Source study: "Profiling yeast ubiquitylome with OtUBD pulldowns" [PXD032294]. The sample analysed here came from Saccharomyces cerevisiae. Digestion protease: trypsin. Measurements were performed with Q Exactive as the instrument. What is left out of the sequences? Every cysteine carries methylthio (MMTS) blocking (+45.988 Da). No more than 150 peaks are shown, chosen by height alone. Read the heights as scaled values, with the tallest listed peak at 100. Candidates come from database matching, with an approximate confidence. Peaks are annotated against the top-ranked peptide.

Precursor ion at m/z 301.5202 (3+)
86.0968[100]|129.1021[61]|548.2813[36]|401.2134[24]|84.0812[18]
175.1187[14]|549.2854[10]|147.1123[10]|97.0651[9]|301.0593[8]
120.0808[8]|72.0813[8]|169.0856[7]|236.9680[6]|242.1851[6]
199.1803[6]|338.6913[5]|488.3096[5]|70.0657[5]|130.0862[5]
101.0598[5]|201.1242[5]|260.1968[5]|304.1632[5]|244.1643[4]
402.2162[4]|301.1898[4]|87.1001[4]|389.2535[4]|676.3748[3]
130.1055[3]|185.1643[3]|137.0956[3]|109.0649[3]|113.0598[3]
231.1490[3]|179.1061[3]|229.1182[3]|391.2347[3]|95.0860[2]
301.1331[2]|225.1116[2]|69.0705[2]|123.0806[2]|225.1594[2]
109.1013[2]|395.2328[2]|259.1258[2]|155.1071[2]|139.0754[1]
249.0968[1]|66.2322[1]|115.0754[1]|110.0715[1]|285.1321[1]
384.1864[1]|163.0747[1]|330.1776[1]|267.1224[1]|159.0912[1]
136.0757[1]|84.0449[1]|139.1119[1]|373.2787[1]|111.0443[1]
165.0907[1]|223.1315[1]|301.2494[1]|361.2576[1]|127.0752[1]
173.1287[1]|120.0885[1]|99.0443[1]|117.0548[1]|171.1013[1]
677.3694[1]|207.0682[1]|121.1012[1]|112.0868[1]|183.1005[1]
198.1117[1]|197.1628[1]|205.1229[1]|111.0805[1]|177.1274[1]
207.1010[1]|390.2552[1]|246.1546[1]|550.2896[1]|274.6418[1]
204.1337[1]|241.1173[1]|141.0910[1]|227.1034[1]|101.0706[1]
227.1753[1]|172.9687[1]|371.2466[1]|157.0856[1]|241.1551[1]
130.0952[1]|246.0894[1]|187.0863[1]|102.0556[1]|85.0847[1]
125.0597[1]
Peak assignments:
| m/z | ion |
|---|---|
| 175.1187 | y1 |
| 304.1632 | y2 |
| 401.2134 | y3 |
| 548.2813 | y4 |
| 274.6418 | y4++ |
| 676.3748 | y5 |
| 338.6913 | y5++ |
| 395.2328 | y6++ |
| 227.1753 | b2 |
| 384.1864 | y3-NH3 |
| 330.1776 | y5-NH3++ |
| 199.1803 | a2 |
| 227.1034 | int(PE) |
| 242.1851 | int(LK) |
| 389.2535 | int(LKF) |
| 70.0657 | immonium P |
| 84.0449 | immonium E-H2O |
| 84.0812 | immonium K-NH3 |
| 86.0968 | immonium L/I |
| 102.0556 | immonium E |
| 112.0868 | immonium R-NH3 |
| 120.0808 | immonium F |
| 85.0847 | immonium K-NH3 13C |
| 87.1001 | immonium L/I 13C |
| 390.2552 | int(LKF) 13C |
| 402.2162 | y3 13C |
| 549.2854 | y4 13C |
| 550.2896 | y4 13C2 |
Sequence: LLKFPER
ID confidence: secure, 99%
Modifications: none | Chemical formula: C43H71N11O10 | Matched intensity: 54% | Bonds covered: 6 of 6 | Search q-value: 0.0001 | Species: Saccharomyces cerevisiae | Observed mass: 901.539 Da